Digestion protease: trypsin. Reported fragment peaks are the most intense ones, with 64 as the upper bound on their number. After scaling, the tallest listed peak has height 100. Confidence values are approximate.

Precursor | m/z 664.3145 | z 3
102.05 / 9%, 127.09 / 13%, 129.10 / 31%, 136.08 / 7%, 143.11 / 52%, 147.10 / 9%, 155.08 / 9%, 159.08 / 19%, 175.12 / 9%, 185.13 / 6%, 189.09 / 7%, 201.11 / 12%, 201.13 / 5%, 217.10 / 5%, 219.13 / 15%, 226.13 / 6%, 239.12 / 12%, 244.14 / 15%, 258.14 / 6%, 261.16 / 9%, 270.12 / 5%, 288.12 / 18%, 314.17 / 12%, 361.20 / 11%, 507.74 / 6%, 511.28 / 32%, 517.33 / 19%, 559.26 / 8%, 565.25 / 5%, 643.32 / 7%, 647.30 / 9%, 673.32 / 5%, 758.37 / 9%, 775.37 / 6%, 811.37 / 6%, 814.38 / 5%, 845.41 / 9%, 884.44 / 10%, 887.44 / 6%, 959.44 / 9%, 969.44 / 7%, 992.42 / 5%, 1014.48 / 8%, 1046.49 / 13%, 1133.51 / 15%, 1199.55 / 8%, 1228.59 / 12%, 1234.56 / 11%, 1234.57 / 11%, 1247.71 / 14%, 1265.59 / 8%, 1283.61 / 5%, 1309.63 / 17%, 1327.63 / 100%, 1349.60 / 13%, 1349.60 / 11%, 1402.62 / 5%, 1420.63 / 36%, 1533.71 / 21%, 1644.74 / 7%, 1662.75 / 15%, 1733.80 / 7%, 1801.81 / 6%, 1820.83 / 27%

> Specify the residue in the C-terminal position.
Lysine, K.

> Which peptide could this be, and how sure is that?
AVSAEIADTSSNSDENRPK
How sure: 0.99
Lower-ranked matches: -

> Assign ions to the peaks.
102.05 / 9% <immonium E>, 127.09 / 13% <?>, 129.10 / 31% <?>, 136.08 / 7% <?>, 143.11 / 52% <?>, 147.10 / 9% <?>, 155.08 / 9% <?>, 159.08 / 19% <?>, 175.12 / 9% <?>, 185.13 / 6% <?>, 189.09 / 7% <?>, 201.11 / 12% <?>, 201.13 / 5% <?>, 217.10 / 5% <?>, 219.13 / 15% <?>, 226.13 / 6% <?>, 239.12 / 12% <?>, 244.14 / 15% <?>, 258.14 / 6% <?>, 261.16 / 9% <?>, 270.12 / 5% <?>, 288.12 / 18% <int. SAE>, 314.17 / 12% <?>, 361.20 / 11% <?>, 507.74 / 6% <?>, 511.28 / 32% <?>, 517.33 / 19% <?>, 559.26 / 8% <?>, 565.25 / 5% <?>, 643.32 / 7% <?>, 647.30 / 9% <?>, 673.32 / 5% <?>, 758.37 / 9% <y6>, 775.37 / 6% <?>, 811.37 / 6% <?>, 814.38 / 5% <?>, 845.41 / 9% <y7>, 884.44 / 10% <?>, 887.44 / 6% <?>, 959.44 / 9% <y8>, 969.44 / 7% <?>, 992.42 / 5% <?>, 1014.48 / 8% <b11-H2O>, 1046.49 / 13% <y9>, 1133.51 / 15% <y10>, 1199.55 / 8% <?>, 1228.59 / 12% <?>, 1234.56 / 11% <y11>, 1234.57 / 11% <?>, 1247.71 / 14% <?>, 1265.59 / 8% <?>, 1283.61 / 5% <?>, 1309.63 / 17% <?>, 1327.63 / 100% <?>, 1349.60 / 13% <y12>, 1349.60 / 11% <?>, 1402.62 / 5% <y13-H2O>, 1420.63 / 36% <y13>, 1533.71 / 21% <y14>, 1644.74 / 7% <y15-H2O>, 1662.75 / 15% <y15>, 1733.80 / 7% <y16>, 1801.81 / 6% <?>, 1820.83 / 27% <y17>

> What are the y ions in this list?
y6, y7, y8, y9, y10, y11, y12, y13, y14, y15, y16 and y17.

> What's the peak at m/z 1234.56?
m/z 1234.56 is y11: the last 11 residues (TSSNSDENRPK), charge 1+.

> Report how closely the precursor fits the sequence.
Theoretical m/z = 664.3153, thus error = -1.1 ppm.